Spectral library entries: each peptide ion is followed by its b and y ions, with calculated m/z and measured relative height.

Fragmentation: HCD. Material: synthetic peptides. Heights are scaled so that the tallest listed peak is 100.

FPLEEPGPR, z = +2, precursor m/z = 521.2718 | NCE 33
175.119/8.6 y1
213.627/0.9 y4^2+
245.128/21.2 b2
272.172/1.8 y2
329.193/2.3 y3
358.213/3.0 b3
399.211/1.2 y7^2+
426.246/84.6 y4
447.738/75.9 y8^2+
487.255/4.2 b4
555.289/30.7 y5
616.298/2.0 b5
684.331/84.6 y6
770.372/0.7 b7
797.415/100.0 y7
894.468/30.6 y8

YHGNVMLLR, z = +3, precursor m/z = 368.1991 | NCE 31
144.605/0.4 y2^2+
175.119/29.6 y1
236.601/0.4 b4^2+
266.667/2.1 y4^2+
288.203/25.6 y2
301.130/15.9 b2
358.151/6.1 b3
401.287/100.0 y3
408.197/0.8 b7^2+
472.194/19.2 b4
532.328/20.5 y4
571.262/34.4 b5
702.303/2.3 b6
815.387/0.3 b7

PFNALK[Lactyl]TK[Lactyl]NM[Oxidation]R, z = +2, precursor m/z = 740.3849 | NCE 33
175.119/26.8 y1
245.128/73.4 b2
322.154/6.1 y2
359.171/100.0 b3
430.208/94.2 b4
436.197/13.7 y3
543.293/17.4 b5
636.313/22.0 y4
737.361/75.0 y5
743.409/7.0 b6
937.477/84.9 y6
1050.561/48.5 y7
1121.598/39.5 y8
1235.641/62.0 y9
1382.710/14.8 y10